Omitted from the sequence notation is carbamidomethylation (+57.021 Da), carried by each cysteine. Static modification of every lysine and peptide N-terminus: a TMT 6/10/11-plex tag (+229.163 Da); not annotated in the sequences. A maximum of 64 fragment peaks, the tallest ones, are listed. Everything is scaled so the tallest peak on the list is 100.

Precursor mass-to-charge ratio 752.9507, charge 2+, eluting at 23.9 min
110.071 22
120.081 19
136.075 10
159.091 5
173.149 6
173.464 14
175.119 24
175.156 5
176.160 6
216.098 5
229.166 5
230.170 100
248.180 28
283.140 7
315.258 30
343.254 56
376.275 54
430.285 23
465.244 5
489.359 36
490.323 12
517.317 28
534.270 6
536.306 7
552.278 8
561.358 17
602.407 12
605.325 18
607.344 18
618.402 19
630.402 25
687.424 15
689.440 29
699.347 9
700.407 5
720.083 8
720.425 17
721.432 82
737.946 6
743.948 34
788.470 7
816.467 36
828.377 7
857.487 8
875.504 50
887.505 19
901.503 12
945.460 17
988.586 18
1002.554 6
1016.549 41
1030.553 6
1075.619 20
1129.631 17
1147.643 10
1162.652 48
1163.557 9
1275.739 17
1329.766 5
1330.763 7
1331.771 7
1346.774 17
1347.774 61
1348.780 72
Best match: LSSLGEAELK
Posterior probability: 0.99
Modified residues: only the fixed ones; Molecular formula: C61[13C]8H119N13[15N]2O21; Monoisotopic mass: 1503.8914 Da; Residues the ladder does not order: none
Interpreted peaks: 230.170 is cleaved tag; 315.258 is a1; 343.254 is b1; 376.275 is y1; 430.285 is b2; 489.359 is y2; 517.317 is b3; 602.407 is a4; 618.402 is y3; 630.402 is b4; 687.424 is b5; 689.440 is y4; 743.948 is precursor-18^2; 788.470 is a6; 816.467 is b6; 857.487 is y6-18; 875.504 is y6; 887.505 is b7; 988.586 is y7; 1016.549 is b8; 1075.619 is y8; 1129.631 is b9; 1162.652 is y9

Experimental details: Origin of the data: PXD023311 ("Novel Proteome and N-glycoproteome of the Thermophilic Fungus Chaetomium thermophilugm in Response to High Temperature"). Species of origin: Thermochaetoides thermophila. Experimental condition: strain: CGMCC 3.17990; material: mycelium; medium: CCM medium; time: 3 days growth; temperature: 30, 50 and 55 °C mixed in one TMT set; fraction: 1. Digestion: trypsin. Note that the data were acquired on Q Exactive Plus with HCD fragmentation.